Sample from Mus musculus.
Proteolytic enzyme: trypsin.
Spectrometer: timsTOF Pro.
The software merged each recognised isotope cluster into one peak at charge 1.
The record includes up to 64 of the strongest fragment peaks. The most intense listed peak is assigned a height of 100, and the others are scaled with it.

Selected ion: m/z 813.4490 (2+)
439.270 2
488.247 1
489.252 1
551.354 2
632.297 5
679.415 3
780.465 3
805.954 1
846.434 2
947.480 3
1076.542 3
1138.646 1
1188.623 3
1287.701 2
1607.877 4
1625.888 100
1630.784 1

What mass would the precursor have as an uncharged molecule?
1624.883 Da, from (m/z − 1.00728) × 2.

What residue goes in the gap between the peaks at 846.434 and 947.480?
The peaks are 101.046 apart, matching threonine (T) with residue mass 101.048.

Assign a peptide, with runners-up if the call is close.
PAAVVLQTK[hydroxyisobutyryl]GSPESR
Match probability: 90%

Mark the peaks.
488.247 y4, 632.297 y6, 846.434 y7, 947.480 y8, 1188.623 y10, 1287.701 y11, 551.354 b6, 679.415 b7, 780.465 b8, 1138.646 b11, 1625.888 precursor